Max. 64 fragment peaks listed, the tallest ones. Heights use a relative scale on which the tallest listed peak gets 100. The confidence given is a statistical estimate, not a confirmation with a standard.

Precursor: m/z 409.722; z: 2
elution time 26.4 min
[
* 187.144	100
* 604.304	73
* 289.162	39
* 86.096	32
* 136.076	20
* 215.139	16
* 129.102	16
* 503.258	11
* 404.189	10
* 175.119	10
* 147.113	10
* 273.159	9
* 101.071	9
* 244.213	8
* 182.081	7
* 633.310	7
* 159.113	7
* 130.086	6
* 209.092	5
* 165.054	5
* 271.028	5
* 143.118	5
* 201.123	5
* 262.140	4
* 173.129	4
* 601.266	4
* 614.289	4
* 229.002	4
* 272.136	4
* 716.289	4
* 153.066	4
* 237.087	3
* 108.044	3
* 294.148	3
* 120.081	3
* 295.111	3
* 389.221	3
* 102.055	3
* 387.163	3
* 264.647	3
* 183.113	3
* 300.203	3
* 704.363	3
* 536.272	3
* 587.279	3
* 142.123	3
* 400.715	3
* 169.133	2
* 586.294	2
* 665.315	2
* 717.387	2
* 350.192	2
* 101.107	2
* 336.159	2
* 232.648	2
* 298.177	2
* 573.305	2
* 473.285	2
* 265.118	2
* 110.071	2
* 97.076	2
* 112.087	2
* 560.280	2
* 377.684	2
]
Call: TLTVDNR - firm
Modifications: none; Share of listed intensity explained: 62%; Cleavages seen: 6 of 6; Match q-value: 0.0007; Source protein: small monomeric GTPase (EHI_124520, B1N354); Protein positions: 50-56; Taxon: Entamoeba histolytica; Precursor neutral mass: 817.429 Da
Annotation:
immonium L/I: 86.096
immonium R-NH3: 112.087
internal-TV-CO: 173.129
y(1): 175.119
internal-TV-H2O: 183.113
a(2): 187.144
internal-TV: 201.123
b(2): 215.139
y(2)-NH3: 272.136
y(2): 289.162
b(3)-H2O: 298.177
y(6)-H2O++: 350.192
y(3)-NH3: 387.163
precursor-H2O++: 400.715
y(3): 404.189
y(4): 503.258
y(5)-H2O: 586.294
y(5)-NH3: 587.279
y(5): 604.304
y(6): 717.387

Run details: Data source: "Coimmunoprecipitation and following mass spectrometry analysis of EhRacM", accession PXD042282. Organism: Entamoeba histolytica HM-1:IMSS. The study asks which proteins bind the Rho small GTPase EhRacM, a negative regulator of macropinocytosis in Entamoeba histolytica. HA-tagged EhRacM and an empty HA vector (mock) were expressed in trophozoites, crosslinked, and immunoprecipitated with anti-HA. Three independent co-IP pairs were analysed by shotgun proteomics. Experimental condition: strain: HM-1:IMSS; material: trophozoites; genotype: empty vector (pEhEx-HA mock); treatment: DSP crosslinking; medium: BIS medium; extract: anti-HA co-immunoprecipitation eluate. Peptides were generated by digestion with trypsin. MS used: Orbitrap Fusion Lumos.